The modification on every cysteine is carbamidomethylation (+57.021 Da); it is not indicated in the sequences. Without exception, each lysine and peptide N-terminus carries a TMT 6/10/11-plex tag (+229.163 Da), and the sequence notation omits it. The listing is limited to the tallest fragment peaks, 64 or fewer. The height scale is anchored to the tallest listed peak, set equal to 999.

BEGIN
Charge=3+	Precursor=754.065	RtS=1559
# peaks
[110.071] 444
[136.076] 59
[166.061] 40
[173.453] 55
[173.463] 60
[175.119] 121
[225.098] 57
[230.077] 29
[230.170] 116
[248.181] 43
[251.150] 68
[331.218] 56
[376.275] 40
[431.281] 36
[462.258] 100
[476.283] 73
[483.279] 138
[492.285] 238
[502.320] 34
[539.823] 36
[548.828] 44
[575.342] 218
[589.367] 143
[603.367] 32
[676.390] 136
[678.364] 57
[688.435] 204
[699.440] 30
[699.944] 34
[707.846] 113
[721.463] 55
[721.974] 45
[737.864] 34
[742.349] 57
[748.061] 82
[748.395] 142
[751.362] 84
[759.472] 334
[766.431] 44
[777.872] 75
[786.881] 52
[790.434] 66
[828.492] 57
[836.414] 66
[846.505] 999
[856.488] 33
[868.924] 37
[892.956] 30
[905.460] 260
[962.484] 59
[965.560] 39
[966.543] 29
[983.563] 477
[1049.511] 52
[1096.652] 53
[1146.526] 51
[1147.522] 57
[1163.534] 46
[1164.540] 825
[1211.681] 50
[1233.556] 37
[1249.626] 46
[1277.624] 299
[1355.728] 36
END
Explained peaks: 175.119 is y1; 476.283 is y4; 589.367 is y5; 688.435 is y6; 759.472 is y7; 846.505 is y8; 983.563 is y9; 492.285 is y9(2+); 1096.652 is y10; 548.828 is y10(2+); 1211.681 is y11; 1355.728 is y13; 678.364 is y13(2+); 331.218 is b1; 462.258 is b2; 575.342 is b3; 676.390 is b4; 790.434 is b5; 905.460 is b6; 962.484 is b7; 1049.511 is b8; 1164.540 is b9; 1277.624 is b10; 707.846 is b11(2+); 751.362 is b12(2+); 786.881 is b13(2+); 836.414 is b14(2+); 892.956 is b15(2+); 828.492 is y8-H2O; 965.560 is y9-H2O; 966.543 is y9-NH3; 483.279 is y9-H2O(2+); 539.823 is y10-H2O(2+); 1146.526 is b9-H2O; 1147.522 is b9-NH3; 742.349 is b12-H2O(2+); 777.872 is b13-H2O(2+); 1249.626 is a10; 748.061 is precursor-H2O(3+); 748.395 is precursor-NH3(3+); 225.098 is HS internal; 230.077 is ND internal; 251.150 is IH internal; 110.071 is imm H; 230.170 is whole tag
Putative peptide: TMLTNDGSDIHSAVLSTIR, 0.99
Modifications: only the fixed ones | Chemical formula: C92[13C]4H163N26[15N]O33S | Theoretical neutral mass: 2259.1732 Da | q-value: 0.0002 | From protein: Phosphorylase b kinase regulatory subunit alpha, liver isoform (PHKA2, P46019) | Protein positions: 569-587 | Species: Homo sapiens | Measured neutral mass: 2259.173 Da

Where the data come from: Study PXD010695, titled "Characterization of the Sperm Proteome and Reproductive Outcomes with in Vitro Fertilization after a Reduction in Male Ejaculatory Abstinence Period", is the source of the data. Organism of origin: Homo sapiens. Sample conditions: material: sperm from semen; clinical group: normal. Digested with trypsin. Fragmentation: HCD; instrument: Orbitrap Fusion.